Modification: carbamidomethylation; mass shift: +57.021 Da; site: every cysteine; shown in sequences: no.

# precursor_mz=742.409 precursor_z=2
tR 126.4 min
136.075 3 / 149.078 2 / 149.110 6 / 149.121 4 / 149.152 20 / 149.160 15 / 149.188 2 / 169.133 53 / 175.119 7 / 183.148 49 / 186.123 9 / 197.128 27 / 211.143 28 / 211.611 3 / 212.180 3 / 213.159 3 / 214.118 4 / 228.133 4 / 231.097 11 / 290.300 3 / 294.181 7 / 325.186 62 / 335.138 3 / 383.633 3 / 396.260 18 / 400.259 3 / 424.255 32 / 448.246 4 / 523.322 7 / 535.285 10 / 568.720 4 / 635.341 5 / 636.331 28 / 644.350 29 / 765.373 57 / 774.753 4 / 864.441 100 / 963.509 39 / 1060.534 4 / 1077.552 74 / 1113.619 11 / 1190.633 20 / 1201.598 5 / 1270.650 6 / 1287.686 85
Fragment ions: 175.119 [y1 +R]; 448.246 [y4 +SSV]; 535.285 [y5 +S]; 636.331 [y6 +T]; 765.373 [y7 +E]; 864.441 [y8 +V]; 963.509 [y9 +V]; 1077.552 [y10 +N]; 1190.633 [y11 +L]; 1287.686 [y12 +P]; 644.350 [y12++]; 197.128 [b2 +PV]; 294.181 [b3 +P]; 1060.534 [y10-NH3]; 1270.650 [y12-NH3]; 635.341 [y12-H2O++]; 169.133 [a2]; 183.148 [internal PL-CO]; 186.123 [internal NV-CO]; 211.143 [internal PL]; 214.118 [internal NV]; 228.133 [internal LN]; 231.097 [internal ET]; 325.186 [internal PLN]; 424.255 [internal VPLN]; 523.322 [internal PLNVV]
Leading candidate: PVPLNVVETSSSVR
Match confidence: confident, 99%
Mods: none
Chemical formula: C64H110N18O22
Monoisotopic mass: 1482.8042 Da
Matched intensity: 87%
Bond coverage: 10 of 13
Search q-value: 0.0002
Protein match: Kinectin (KTN1, Q86UP2)
Protein positions: 99-112
Organism: Homo sapiens
Precursor neutral mass: 1482.803 Da
Peptide ends: one end was not made by the enzyme

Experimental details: The sample is from Homo sapiens. Recorded for this sample: material: retinal pigment epithelium, organelle-enriched fraction; clinical group: no AMD (Minnesota Grading System stage 1). enzyme=trypsin. Instrument = Orbitrap Fusion Lumos.